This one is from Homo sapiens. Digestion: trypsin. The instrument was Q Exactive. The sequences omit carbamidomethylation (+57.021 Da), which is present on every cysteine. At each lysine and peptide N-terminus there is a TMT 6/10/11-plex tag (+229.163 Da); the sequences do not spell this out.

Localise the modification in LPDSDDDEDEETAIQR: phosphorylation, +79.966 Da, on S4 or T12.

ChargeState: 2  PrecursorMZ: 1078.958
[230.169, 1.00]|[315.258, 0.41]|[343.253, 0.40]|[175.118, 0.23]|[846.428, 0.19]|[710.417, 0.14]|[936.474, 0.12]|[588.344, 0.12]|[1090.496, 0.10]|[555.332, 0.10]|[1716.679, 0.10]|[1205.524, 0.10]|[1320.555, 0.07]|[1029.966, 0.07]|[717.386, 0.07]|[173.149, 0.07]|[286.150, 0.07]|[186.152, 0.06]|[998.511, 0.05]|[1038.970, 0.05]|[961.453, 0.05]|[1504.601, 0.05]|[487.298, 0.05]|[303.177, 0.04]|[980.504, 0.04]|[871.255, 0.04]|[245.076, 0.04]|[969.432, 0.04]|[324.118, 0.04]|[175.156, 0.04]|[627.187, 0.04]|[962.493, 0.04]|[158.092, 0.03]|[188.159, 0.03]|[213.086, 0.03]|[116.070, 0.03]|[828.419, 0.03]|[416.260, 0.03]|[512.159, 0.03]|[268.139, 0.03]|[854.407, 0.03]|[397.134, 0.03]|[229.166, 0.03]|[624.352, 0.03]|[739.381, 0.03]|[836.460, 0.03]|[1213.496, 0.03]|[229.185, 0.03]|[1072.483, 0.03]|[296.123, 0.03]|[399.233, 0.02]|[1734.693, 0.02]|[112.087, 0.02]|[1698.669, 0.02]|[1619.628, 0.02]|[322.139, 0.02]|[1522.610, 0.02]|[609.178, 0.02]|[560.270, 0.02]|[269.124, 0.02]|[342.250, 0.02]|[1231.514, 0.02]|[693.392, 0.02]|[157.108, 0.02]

It sits on S4: LPDS[+79.9663]DDDEDEETAIQR. The signal assigned to y5 at 588.344, y7 at 846.428 and y9 at 1090.496 is compatible with S4 and not with T12.

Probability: 0.99
Identified fragments:
whole tag: 230.17
a1: 315.26
b1: 343.25
y1: 175.12
y7: 846.43
y5: 588.34
y9: 1090.50
b3: 555.33
y15-98: 1716.68
y10: 1205.52
y11: 1320.56
precursor-98^2: 1029.97
y6: 717.39
y2-17: 286.15
y8: 961.45
y13-98: 1504.60
y4: 487.30
y2: 303.18
internal DE: 245.08
b7-98: 969.43
y1-17: 158.09
internal PD: 213.09
y7-18: 828.42
y3: 416.26
b6-98: 854.41
b4-98: 624.35
b5-98: 739.38
b9-98: 1213.50
y9-18: 1072.48
y3-17: 399.23
Imm-R-17: 112.09
y14-98: 1619.63
y1-18: 157.11